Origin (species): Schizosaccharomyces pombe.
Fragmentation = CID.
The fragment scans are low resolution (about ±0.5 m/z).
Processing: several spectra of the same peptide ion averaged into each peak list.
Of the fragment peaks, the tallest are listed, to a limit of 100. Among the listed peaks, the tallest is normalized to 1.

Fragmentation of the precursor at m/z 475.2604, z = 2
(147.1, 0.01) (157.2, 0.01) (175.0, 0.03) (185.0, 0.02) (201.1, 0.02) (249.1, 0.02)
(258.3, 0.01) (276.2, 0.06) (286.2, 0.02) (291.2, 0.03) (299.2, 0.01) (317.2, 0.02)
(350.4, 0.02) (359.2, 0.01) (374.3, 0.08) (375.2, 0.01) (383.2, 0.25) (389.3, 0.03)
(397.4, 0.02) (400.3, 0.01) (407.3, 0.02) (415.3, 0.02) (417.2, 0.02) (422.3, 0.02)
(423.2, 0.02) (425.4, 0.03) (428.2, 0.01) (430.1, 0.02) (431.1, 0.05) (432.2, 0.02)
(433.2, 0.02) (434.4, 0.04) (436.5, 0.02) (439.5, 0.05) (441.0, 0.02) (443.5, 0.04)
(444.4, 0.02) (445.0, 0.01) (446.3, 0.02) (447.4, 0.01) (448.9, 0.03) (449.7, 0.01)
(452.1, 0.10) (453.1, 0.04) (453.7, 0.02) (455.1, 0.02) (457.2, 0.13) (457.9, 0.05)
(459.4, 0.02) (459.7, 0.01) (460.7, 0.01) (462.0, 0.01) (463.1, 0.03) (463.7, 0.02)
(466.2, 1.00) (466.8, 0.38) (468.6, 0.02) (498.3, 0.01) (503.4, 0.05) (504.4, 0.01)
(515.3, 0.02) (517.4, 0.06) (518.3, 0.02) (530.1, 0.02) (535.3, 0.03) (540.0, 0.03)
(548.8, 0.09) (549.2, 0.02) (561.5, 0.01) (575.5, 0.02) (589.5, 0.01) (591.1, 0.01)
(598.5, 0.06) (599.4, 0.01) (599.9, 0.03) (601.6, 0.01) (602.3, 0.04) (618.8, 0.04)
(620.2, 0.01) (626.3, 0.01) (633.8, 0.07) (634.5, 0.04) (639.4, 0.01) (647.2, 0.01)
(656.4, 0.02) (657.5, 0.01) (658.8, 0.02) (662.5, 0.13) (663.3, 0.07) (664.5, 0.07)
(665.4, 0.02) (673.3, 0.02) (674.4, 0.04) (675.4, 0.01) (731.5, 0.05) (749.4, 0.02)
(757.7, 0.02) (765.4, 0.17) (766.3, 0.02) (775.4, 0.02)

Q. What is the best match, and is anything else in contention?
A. ALTM[+15.9949]QLTR [0.99]

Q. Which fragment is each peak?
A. 466.2: precursor-H2O 2+; 383.2: y6 2+; 765.4: y6; 276.2: y2; 517.4: y4; 674.4: b6; 389.3: y3; 775.4: b7; 518.3: y4 iso1; 766.3: y6 iso1; 675.4: b6 iso1

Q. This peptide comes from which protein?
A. Uncharacterized N-acetyltransferase C56E4.07 (SPAC56E4.07, O14195), residues 51 to 58.

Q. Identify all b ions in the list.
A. b6 and b7.